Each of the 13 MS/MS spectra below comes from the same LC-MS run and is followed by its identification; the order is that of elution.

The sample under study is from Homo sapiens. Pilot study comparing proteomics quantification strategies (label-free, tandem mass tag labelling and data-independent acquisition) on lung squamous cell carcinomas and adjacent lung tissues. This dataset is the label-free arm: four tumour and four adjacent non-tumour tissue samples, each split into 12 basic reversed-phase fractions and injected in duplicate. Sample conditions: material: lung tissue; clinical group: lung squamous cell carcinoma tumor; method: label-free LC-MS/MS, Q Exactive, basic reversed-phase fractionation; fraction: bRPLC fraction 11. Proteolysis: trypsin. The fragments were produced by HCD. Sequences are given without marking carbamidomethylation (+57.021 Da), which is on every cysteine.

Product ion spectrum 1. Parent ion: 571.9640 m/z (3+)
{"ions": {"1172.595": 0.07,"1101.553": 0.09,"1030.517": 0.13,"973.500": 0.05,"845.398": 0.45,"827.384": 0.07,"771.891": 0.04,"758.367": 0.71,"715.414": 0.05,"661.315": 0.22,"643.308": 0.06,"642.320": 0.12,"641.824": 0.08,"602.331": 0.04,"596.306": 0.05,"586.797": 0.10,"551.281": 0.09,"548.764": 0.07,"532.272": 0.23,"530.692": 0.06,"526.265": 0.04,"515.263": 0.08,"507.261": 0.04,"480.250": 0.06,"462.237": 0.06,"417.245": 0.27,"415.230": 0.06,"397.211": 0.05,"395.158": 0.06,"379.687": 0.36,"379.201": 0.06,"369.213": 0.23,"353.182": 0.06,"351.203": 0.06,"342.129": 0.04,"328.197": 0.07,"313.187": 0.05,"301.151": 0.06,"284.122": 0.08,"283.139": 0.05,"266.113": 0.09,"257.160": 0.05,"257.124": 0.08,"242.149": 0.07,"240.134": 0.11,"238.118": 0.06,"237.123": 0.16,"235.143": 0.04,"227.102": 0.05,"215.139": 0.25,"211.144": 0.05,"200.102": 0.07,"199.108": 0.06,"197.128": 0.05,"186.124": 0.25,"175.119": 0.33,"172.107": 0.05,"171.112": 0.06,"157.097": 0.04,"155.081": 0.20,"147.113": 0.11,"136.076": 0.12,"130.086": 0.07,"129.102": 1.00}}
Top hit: [Carbamyl]-KELQAAGKSPEDLER (prob. 0.99)
Modified residues: carbamylation on the N-terminus
Ions assigned: 175.119: y(1), 417.245: y(3), 532.272: y(4), 661.315: y(5), 758.367: y(6), 379.687: y(6) 2+, 845.398: y(7), 973.500: y(8), 1030.517: y(9), 1101.553: y(10), 551.281: y(10) 2+, 1172.595: y(11), 586.797: y(11) 2+, 771.891: y(14) 2+, 172.107: b(1), 301.151: b(2), 643.308: y(5)-H2O, 827.384: y(7)-H2O, 641.824: y(12)-H2O 2+, 642.320: y(12)-NH3 2+, 283.139: b(2)-H2O, 284.122: b(2)-NH3, 397.211: b(3)-NH3, 199.108: b(3)-NH3 2+, 596.306: b(5)-NH3, 186.124: internal-GK, 200.102: internal-QA, 227.102: internal-PE, 242.149: internal-LQ, 257.160: internal-AGK, 313.187: internal-LQA, 328.197: internal-AAGK, 342.129: internal-PED

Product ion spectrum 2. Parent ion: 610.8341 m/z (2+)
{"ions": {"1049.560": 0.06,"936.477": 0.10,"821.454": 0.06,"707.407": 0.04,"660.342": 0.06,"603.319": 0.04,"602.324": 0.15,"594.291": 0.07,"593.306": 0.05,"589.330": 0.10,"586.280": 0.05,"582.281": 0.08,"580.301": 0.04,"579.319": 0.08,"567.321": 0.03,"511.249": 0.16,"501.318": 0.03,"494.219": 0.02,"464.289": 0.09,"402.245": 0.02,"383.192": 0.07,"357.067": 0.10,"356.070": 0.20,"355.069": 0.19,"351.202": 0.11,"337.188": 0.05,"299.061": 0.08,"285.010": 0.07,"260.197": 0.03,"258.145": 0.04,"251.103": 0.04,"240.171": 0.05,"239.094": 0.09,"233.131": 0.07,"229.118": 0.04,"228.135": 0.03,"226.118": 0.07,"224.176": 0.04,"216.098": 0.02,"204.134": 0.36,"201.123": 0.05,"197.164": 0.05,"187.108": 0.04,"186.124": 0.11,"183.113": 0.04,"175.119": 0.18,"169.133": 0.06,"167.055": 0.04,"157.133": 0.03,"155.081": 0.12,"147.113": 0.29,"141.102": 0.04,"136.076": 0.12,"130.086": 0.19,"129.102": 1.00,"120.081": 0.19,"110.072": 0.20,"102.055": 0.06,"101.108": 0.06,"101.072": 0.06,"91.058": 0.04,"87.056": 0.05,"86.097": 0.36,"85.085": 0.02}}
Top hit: [Carbamyl]-KLDNKDLFGK (prob. 0.99)
Modified residues: carbamylation on the N-terminus
Ions assigned: 147.113: y(1), 204.134: y(2), 351.202: y(3), 464.289: y(4), 579.319: y(5), 707.407: y(6), 821.454: y(7), 936.477: y(8), 1049.560: y(9), 129.102: y(1)-H2O, 130.086: y(1)-NH3, 186.124: y(2)-H2O, 187.108: y(2)-NH3, 383.192: b(3)-NH3, 602.324: precursor-NH3 2+, 86.097: L/I immonium, 87.056: N immonium, 101.108: K immonium, 120.081: F immonium

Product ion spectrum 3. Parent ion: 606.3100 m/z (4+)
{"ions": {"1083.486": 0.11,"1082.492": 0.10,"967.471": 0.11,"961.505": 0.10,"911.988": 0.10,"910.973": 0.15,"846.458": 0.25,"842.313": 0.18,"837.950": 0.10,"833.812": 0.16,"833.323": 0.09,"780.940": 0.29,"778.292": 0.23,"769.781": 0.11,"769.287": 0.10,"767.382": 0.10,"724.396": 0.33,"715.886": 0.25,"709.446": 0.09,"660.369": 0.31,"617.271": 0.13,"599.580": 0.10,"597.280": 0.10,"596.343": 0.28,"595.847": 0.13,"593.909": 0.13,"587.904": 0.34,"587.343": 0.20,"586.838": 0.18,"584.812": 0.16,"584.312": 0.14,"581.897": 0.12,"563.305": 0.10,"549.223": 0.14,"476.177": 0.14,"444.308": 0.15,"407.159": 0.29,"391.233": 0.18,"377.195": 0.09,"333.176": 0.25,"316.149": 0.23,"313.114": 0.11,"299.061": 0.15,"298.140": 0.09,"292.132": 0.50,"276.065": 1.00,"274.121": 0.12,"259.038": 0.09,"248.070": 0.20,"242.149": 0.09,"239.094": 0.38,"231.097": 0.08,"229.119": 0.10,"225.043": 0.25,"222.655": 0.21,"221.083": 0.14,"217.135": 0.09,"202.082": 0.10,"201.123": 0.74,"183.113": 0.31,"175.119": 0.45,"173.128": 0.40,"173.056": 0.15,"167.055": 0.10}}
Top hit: EVASNTEMIQTSKTEITDLRR (prob. 0.90)
Modified residues: none
Ions assigned: 175.119: y(1), 444.308: y(3), 222.655: y(3) 2+, 724.396: y(12) 2+, 780.940: y(13) 2+, 846.458: y(14) 2+, 910.973: y(15) 2+, 961.505: y(16) 2+, 229.119: b(2), 715.886: y(12)-NH3 2+, 837.950: y(14)-NH3 2+, 201.123: a(2), 476.177: internal-NTEM

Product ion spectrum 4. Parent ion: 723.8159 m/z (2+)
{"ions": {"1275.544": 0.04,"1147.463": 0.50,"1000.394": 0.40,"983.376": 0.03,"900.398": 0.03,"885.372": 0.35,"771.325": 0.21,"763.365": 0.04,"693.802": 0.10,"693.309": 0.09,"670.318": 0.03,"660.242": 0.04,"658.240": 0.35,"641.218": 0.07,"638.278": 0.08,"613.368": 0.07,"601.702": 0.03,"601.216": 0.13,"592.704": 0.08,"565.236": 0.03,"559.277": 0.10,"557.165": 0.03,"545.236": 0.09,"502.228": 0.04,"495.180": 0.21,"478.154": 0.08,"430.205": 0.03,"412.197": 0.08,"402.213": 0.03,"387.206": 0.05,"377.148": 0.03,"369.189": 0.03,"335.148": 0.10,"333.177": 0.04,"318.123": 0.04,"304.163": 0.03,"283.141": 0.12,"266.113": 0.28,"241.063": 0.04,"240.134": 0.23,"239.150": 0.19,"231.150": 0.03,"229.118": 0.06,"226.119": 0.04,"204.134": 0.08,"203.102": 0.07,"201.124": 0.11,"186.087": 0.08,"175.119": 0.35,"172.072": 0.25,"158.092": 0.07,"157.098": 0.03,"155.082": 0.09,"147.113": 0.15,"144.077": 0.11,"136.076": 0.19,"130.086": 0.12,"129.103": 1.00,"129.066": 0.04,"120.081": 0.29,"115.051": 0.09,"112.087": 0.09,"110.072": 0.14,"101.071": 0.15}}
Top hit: [Carbamyl]-QKFDNLYCCR (prob. 0.99)
Modified residues: carbamylation on the N-terminus
Ions assigned: 175.119: y(1), 335.148: y(2), 495.180: y(3), 658.240: y(4), 771.325: y(5), 885.372: y(6), 1000.394: y(7), 1147.463: y(8), 1275.544: y(9), 638.278: y(9) 2+, 172.072: b(1), 158.092: y(1)-NH3, 318.123: y(2)-NH3, 478.154: y(3)-NH3, 641.218: y(4)-NH3, 983.376: y(7)-NH3, 565.236: y(8)-H2O 2+, 283.141: b(2)-NH3, 430.205: b(3)-NH3, 545.236: b(4)-NH3, 144.077: a(1), 101.071: Q immonium, 112.087: R-NH3 immonium, 120.081: F immonium, 136.076: Y immonium

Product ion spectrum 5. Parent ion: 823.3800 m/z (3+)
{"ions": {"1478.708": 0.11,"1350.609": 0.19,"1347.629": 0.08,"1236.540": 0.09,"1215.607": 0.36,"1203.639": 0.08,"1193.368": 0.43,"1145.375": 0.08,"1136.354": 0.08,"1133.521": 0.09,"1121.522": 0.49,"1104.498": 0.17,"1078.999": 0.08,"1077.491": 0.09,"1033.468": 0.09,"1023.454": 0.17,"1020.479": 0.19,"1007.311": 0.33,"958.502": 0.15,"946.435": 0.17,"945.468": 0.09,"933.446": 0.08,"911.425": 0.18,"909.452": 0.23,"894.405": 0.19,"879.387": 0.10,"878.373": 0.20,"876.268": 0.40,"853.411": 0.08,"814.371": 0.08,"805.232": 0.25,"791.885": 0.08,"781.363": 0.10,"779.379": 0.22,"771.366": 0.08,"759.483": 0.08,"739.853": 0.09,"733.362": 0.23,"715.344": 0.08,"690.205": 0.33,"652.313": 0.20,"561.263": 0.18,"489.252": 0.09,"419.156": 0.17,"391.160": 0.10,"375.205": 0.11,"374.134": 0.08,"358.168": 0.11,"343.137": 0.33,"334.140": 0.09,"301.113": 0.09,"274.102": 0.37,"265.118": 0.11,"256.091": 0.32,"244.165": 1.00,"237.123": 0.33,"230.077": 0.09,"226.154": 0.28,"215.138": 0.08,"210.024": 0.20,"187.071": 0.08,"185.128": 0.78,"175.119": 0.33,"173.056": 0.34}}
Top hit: ALEDFADN[Deamidated]IKNDPDKEYNMPK (prob. 0.98)
Modified residues: deamidation on N8
Ions assigned: 244.165: y(2), 375.205: y(3), 489.252: y(4), 652.313: y(5), 781.363: y(6), 909.452: y(7), 1121.522: y(9), 561.263: y(9) 2+, 1236.540: y(10), 1350.609: y(11), 1478.708: y(12), 739.853: y(12) 2+, 911.425: y(15) 2+, 1020.479: y(17) 2+, 185.128: b(2), 1347.629: b(12), 226.154: y(2)-H2O, 1104.498: y(9)-NH3, 1133.521: y(19)-H2O 2+, 334.140: internal-DFA

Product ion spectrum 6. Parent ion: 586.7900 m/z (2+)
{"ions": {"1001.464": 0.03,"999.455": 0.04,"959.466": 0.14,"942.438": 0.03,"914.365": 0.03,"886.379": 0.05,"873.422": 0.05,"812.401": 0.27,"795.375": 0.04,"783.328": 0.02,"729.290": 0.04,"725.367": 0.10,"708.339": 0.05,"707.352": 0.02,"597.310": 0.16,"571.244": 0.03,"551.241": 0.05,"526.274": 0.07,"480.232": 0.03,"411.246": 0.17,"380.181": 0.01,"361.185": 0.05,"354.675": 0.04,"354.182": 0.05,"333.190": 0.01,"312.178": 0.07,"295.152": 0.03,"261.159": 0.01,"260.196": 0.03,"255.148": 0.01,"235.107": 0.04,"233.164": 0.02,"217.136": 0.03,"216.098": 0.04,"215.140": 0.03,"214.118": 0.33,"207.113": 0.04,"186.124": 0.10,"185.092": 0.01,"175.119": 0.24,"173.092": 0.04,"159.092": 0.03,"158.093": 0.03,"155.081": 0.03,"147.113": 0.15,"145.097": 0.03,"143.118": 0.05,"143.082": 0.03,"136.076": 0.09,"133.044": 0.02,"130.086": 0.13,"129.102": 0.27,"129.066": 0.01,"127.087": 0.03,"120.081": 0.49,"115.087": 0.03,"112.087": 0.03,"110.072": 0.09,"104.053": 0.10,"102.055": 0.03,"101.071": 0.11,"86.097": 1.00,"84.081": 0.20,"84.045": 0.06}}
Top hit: [Carbamyl]-GIFSQADVHR (prob. 0.90)
Modified residues: carbamylation on the N-terminus
Ions assigned: 175.119: y(1), 312.178: y(2), 411.246: y(3), 526.274: y(4), 597.310: y(5), 725.367: y(6), 812.401: y(7), 959.466: y(8), 214.118: b(2), 361.185: b(3), 158.093: y(1)-NH3, 295.152: y(2)-NH3, 707.352: y(6)-H2O, 708.339: y(6)-NH3, 354.182: y(6)-H2O 2+, 354.675: y(6)-NH3 2+, 795.375: y(7)-NH3, 942.438: y(8)-NH3, 186.124: a(2), 333.190: a(3), 207.113: internal-FS-CO, 216.098: internal-SQ, 233.164: internal-IF-CO, 235.107: internal-FS, 261.159: internal-IF, 84.045: Q-NH3 immonium, 86.097: L/I immonium, 101.071: Q immonium, 110.072: H immonium, 112.087: R-NH3 immonium, 120.081: F immonium

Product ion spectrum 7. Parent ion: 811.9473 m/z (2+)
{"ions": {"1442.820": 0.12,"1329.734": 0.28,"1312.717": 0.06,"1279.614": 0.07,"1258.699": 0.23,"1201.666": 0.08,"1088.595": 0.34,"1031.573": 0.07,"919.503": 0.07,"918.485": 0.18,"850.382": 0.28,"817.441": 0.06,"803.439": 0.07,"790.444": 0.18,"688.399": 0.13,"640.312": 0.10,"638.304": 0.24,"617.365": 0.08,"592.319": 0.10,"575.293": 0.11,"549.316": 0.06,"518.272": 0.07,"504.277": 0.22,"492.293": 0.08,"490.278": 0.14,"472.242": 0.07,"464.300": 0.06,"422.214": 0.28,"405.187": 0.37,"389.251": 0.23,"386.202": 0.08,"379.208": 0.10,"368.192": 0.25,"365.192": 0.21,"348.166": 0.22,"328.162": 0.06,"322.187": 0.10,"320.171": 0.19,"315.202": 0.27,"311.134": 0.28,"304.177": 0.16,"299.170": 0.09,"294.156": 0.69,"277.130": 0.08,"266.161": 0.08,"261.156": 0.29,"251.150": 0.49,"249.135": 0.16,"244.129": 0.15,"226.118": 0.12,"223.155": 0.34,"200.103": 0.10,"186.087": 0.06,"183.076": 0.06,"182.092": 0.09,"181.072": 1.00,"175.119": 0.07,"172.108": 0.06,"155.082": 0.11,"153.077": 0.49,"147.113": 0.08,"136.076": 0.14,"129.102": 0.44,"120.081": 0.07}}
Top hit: [Carbamyl]-HLAGLGLTEAIDKNK (prob. 0.99)
Modified residues: carbamylation on the N-terminus
Ions assigned: 147.113: y(1), 261.156: y(2), 389.251: y(3), 504.277: y(4), 617.365: y(5), 688.399: y(6), 817.441: y(7), 918.485: y(8), 1031.573: y(9), 1088.595: y(10), 1258.699: y(12), 1329.734: y(13), 1442.820: y(14), 181.072: b(1), 294.156: b(2), 365.192: b(3), 422.214: b(4), 592.319: b(6), 129.102: y(1)-H2O, 244.129: y(2)-NH3, 1312.717: y(13)-NH3, 153.077: a(1), 266.161: a(2), 803.439: precursor-NH3 2+, 299.170: internal-AGLG

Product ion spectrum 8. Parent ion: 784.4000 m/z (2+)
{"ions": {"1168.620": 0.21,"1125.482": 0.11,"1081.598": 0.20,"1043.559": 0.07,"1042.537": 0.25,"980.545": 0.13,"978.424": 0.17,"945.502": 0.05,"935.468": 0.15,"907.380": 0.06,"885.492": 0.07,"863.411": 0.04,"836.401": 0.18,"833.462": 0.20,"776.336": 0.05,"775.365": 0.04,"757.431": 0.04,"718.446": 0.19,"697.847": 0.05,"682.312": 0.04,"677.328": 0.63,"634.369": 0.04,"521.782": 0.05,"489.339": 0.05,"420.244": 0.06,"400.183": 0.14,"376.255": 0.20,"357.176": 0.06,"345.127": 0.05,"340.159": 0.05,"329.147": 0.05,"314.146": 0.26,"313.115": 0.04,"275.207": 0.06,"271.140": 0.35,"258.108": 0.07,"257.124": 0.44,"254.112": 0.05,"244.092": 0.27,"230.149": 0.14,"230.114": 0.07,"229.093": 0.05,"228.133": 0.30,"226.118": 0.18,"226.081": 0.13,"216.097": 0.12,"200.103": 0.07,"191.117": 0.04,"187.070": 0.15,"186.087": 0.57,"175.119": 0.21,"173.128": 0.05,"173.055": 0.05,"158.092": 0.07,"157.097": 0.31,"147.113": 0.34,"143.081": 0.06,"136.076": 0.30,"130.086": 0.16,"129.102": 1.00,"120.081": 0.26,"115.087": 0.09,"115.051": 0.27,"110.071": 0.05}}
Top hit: [Carbamyl]-LNESTFDTQITKK (prob. 0.99)
Modified residues: carbamylation on the N-terminus
Ions assigned: 147.113: y(1), 275.207: y(2), 376.255: y(3), 489.339: y(4), 718.446: y(6), 980.545: y(8), 1081.598: y(9), 1168.620: y(10), 157.097: b(1), 271.140: b(2), 400.183: b(3), 130.086: y(1)-NH3, 697.847: y(12)-NH3 2+, 254.112: b(2)-NH3, 129.102: a(1), 120.081: F immonium

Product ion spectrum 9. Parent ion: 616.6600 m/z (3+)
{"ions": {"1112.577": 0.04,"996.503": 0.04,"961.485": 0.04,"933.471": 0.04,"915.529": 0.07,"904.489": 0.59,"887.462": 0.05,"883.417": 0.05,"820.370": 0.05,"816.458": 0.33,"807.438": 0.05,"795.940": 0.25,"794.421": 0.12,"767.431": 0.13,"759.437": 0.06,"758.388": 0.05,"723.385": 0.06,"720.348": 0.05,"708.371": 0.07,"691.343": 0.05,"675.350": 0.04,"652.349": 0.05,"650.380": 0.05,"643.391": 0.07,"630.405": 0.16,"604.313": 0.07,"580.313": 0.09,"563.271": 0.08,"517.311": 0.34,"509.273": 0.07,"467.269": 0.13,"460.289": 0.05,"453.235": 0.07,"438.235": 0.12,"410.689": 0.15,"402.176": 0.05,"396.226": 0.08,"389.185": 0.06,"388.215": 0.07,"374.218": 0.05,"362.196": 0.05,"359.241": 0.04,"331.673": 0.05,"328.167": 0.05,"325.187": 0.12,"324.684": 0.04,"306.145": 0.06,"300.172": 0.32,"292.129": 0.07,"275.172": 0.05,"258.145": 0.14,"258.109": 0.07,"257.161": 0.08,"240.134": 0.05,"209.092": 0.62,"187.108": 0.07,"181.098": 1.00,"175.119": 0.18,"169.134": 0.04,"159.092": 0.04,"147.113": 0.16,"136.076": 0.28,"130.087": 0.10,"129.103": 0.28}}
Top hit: [Carbamyl]-DVGPHRDLVGELGTALR (prob. 0.99)
Modified residues: carbamylation on the N-terminus
Ions assigned: 175.119: y(1), 359.241: y(3), 460.289: y(4), 517.311: y(5), 759.437: y(7), 816.458: y(8), 915.529: y(9), 650.380: y(12) 2+, 767.431: y(14) 2+, 795.940: y(15) 2+, 258.109: b(2), 820.370: b(7), 410.689: b(7) 2+, 402.176: b(7)-NH3 2+

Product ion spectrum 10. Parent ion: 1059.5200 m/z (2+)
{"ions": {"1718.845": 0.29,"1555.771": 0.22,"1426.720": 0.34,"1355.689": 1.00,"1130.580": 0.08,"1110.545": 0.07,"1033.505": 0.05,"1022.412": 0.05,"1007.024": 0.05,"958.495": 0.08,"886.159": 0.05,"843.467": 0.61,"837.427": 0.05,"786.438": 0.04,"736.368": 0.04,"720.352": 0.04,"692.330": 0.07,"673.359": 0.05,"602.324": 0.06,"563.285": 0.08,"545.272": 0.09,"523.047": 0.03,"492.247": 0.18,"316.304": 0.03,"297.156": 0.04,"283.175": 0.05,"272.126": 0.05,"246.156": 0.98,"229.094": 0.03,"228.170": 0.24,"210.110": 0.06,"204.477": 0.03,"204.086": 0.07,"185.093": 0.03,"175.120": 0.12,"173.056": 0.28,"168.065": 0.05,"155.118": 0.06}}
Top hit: [Carbamyl]-EVKYEAPQATDGLAGALDAR (prob. 0.90)
Modified residues: carbamylation on the N-terminus
Ions assigned: 175.120: y(1), 246.156: y(2), 602.324: y(6), 673.359: y(7), 786.438: y(8), 843.467: y(9), 958.495: y(10), 1130.580: y(12), 1355.689: y(14), 1426.720: y(15), 1555.771: y(16), 1718.845: y(17), 173.056: b(1), 272.126: b(2), 563.285: b(4), 692.330: b(5), 545.272: b(4)-H2O, 228.170: internal-VK, 297.156: internal-APQ, 492.247: internal-KYEA

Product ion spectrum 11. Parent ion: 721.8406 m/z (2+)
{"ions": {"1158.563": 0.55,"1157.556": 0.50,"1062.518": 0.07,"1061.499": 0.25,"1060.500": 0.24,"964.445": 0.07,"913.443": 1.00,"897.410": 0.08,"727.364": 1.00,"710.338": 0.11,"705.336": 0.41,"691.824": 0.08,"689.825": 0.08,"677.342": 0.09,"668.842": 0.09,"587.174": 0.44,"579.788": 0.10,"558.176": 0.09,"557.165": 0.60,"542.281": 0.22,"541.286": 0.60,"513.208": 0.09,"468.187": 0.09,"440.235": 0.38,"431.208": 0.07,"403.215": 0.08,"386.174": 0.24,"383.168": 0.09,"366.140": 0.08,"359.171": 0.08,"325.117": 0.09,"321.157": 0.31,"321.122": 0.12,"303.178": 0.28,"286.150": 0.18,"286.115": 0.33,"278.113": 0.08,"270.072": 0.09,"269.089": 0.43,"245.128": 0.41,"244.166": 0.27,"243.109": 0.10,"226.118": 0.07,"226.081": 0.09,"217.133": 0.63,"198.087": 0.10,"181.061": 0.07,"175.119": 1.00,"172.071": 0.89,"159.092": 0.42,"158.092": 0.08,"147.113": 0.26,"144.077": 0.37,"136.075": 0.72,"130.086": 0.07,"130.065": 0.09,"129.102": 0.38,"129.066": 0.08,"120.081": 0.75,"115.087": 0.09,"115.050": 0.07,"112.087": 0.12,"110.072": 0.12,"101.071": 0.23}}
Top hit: [Carbamyl]-QNPFWWTHQR (prob. 0.99)
Modified residues: carbamylation on the N-terminus
Ions assigned: 175.119: y(1), 303.178: y(2), 440.235: y(3), 541.286: y(4), 727.364: y(5), 913.443: y(6), 1060.500: y(7), 1157.556: y(8), 172.071: b(1), 286.115: b(2), 383.168: b(3), 158.092: y(1)-NH3, 286.150: y(2)-NH3, 710.338: y(5)-NH3, 269.089: b(2)-NH3, 366.140: b(3)-NH3, 513.208: b(4)-NH3, 144.077: a(1), 217.133: internal-PF-CO, 245.128: internal-PF, 359.171: internal-NPF, 431.208: internal-PFW, 101.071: Q immonium, 110.072: H immonium, 112.087: R-NH3 immonium, 120.081: F immonium, 159.092: W immonium, 1061.499: y(7) isotope, 1158.563: y(8) isotope

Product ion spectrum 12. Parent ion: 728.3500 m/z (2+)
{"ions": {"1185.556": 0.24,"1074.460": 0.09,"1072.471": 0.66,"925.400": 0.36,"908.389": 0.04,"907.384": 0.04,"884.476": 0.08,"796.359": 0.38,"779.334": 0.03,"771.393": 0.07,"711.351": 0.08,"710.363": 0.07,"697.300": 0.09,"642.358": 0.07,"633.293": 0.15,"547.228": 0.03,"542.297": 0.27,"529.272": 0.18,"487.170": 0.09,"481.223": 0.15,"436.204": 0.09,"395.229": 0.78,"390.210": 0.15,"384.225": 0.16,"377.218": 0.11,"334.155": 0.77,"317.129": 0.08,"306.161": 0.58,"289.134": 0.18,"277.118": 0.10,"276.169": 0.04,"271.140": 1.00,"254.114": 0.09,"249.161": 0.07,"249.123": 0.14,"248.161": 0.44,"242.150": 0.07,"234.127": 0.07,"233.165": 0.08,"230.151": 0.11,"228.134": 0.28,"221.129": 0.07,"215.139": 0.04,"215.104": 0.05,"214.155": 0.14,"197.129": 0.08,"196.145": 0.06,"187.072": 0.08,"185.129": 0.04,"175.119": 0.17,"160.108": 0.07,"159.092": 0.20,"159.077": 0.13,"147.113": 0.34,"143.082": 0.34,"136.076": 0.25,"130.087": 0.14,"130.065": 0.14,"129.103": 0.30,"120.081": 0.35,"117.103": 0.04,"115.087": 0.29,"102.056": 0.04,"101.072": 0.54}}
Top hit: [Carbamyl]-VQIFEYNENTR (prob. 0.99)
Modified residues: carbamylation on the N-terminus
Ions assigned: 175.119: y(1), 276.169: y(2), 390.210: y(3), 633.293: y(5), 796.359: y(6), 925.400: y(7), 1072.471: y(8), 1185.556: y(9), 143.082: b(1), 271.140: b(2), 384.225: b(3), 779.334: y(6)-NH3, 907.384: y(7)-H2O, 254.114: b(2)-NH3, 115.087: a(1), 101.072: Q immonium, 102.056: E immonium, 120.081: F immonium, 136.076: Y immonium, 908.389: y(7)-H2O isotope

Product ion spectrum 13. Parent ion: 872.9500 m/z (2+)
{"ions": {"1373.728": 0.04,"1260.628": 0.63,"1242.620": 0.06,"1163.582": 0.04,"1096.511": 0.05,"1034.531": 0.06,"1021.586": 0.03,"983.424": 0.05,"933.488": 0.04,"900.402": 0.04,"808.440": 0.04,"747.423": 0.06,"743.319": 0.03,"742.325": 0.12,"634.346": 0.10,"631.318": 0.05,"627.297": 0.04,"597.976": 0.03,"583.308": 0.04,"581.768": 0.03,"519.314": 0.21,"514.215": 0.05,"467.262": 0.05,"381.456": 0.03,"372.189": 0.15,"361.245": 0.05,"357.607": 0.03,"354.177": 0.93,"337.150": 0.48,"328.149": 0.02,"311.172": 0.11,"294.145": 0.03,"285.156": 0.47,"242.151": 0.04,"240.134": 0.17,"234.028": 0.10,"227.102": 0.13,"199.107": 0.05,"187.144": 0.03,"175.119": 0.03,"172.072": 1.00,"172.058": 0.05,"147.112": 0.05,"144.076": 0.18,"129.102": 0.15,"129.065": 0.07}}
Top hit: [Carbamyl]-QLSLPETGELDSATLK (prob. 0.99)
Modified residues: carbamylation on the N-terminus
Ions assigned: 147.112: y(1), 361.245: y(3), 519.314: y(5), 634.346: y(6), 747.423: y(7), 933.488: y(9), 1034.531: y(10), 1163.582: y(11), 1260.628: y(12), 1373.728: y(13), 172.072: b(1), 285.156: b(2), 372.189: b(3), 129.102: y(1)-H2O, 1242.620: y(12)-H2O, 354.177: b(3)-H2O, 467.262: b(4)-H2O, 144.076: a(1), 199.107: internal-PE-CO, 227.102: internal-PE, 328.149: internal-PET, 514.215: internal-PETGE, 627.297: internal-PETGEL